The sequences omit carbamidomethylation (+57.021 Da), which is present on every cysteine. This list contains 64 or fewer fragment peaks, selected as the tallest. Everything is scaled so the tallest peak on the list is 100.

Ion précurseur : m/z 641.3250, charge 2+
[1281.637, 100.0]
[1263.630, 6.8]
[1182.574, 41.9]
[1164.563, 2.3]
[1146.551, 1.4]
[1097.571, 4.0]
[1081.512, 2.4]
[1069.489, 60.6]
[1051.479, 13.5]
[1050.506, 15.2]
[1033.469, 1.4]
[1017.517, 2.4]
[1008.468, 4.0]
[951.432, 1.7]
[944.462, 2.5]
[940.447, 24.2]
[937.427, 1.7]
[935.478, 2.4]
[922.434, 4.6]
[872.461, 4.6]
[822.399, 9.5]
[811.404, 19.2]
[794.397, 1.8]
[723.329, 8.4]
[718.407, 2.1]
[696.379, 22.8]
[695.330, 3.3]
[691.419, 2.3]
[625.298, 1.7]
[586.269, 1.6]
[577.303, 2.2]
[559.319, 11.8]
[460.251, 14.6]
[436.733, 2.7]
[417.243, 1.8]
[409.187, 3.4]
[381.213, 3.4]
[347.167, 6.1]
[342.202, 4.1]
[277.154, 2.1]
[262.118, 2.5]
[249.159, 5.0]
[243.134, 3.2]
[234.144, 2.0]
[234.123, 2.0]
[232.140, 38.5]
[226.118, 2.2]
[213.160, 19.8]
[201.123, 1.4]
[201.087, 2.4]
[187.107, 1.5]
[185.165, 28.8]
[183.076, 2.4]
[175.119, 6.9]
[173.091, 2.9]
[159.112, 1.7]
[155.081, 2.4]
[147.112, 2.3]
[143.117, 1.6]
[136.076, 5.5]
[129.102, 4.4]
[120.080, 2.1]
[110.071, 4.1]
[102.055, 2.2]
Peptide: VLEEDHVIDGR
Match confidence: firm, 99%
Modified residues: none
Bond coverage: 10 of 10
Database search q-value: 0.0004
Neutral mass: 1280.635 Da
Residues the ladder does not order: none
Explained peaks: {"102.055": "E immonium", "110.071": "H immonium", "175.119": "y1", "185.165": "a2", "213.160": "b2", "232.140": "y2", "243.134": "int(LE)", "342.202": "b3", "347.167": "y3", "460.251": "y4", "559.319": "y5", "586.269": "b5", "695.330": "a6", "696.379": "y6", "723.329": "b6", "811.404": "y7", "822.399": "b7", "922.434": "y8-H2O", "935.478": "b8", "940.447": "y8", "1050.506": "b9", "1051.479": "y9-H2O", "1069.489": "y9", "1164.563": "y10-H2O", "1182.574": "y10", "1281.637": "p"}

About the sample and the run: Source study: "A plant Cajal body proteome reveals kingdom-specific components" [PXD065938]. Organism(s): Nicotiana benthamiana. Experimental condition: material: leaf nuclear fractions and isolated Cajal bodies; extract: fluorescence-activated sorted nuclei and particles, crosslink reversed; method: label-free, Orbitrap Exploris 480, top20 HCD; pooled peak list. The proteins had been digested by trypsin. Note that fragments of known charge are reported as if singly charged.